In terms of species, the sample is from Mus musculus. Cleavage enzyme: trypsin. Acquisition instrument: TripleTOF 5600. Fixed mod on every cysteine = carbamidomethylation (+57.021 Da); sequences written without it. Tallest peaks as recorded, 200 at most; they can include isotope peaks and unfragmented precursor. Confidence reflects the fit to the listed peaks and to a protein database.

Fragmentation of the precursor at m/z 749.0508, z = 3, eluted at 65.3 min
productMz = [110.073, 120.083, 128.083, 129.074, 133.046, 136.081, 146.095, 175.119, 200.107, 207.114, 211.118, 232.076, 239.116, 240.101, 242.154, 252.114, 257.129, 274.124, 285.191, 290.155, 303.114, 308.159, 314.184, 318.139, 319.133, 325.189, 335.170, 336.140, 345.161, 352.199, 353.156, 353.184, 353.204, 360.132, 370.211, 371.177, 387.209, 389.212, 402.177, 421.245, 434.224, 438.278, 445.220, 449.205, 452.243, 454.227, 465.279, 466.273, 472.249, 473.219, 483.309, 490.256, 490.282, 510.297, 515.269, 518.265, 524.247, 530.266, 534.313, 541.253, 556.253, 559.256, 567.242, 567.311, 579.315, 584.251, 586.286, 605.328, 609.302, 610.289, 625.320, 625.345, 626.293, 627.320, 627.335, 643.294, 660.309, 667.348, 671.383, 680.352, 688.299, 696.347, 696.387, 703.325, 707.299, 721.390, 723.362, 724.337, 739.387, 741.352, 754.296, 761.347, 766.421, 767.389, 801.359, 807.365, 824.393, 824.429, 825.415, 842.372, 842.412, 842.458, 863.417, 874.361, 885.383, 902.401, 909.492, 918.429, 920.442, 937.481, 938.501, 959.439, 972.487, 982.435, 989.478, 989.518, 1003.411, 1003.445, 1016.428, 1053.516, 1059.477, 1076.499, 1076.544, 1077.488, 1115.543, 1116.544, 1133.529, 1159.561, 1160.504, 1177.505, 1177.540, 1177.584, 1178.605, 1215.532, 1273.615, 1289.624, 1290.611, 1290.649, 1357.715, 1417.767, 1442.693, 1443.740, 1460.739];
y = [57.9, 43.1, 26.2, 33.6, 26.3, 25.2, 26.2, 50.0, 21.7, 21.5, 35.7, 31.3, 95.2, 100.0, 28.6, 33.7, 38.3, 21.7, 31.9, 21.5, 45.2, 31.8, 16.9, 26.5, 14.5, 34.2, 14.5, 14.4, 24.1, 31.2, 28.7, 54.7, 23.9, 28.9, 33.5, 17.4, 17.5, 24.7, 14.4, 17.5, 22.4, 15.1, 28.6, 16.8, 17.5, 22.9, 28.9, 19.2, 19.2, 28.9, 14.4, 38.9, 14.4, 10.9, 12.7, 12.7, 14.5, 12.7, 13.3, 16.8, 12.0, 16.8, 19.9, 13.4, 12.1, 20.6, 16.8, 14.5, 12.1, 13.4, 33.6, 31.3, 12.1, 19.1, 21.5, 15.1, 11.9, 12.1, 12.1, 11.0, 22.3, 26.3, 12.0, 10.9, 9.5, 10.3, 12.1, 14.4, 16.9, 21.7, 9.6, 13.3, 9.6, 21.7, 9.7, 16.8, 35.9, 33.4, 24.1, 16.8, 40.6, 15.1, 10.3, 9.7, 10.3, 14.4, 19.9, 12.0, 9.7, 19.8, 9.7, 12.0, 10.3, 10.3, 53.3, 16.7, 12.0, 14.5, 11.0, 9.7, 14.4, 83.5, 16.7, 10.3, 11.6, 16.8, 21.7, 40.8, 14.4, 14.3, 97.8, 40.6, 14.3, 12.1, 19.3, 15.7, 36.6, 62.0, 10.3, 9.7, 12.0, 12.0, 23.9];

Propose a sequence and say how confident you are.
QQLLCAAGLLTSFTNHTVDR (confidence 99%)

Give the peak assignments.
110.073 Imm-H
120.083 Imm-F
175.119 y1
239.116 b2-18
240.101 b2-17
257.129 b2
352.199 b3-18
353.156 internal TNH
353.184 b3-17
360.132 internal CAAG
370.211 b3
371.177 y6^2
389.212 y3
465.279 b4-18
466.273 b4-17
472.249 y4-18
490.256 y4
609.302 y5-18
610.289 y5-17
625.320 b5-18
626.293 b5-17
627.320 y5
696.347 b6-18
723.362 y6-18
724.337 y6-17
741.352 y6
767.389 b7-18
824.393 b8-18
842.412 b8
920.442 b17-17^2
937.481 b9-18
989.478 y8
1059.477 y9-17
1076.499 y9
1159.561 y10-18
1160.504 y10-17
1177.540 y10
1273.615 y11-17
1290.649 y11
1443.740 y13-17
1460.739 y13

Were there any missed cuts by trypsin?
No.

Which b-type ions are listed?
b2, b3 and b8.

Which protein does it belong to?
Pericentrin (Pcnt, P48725), residues 2542 to 2561.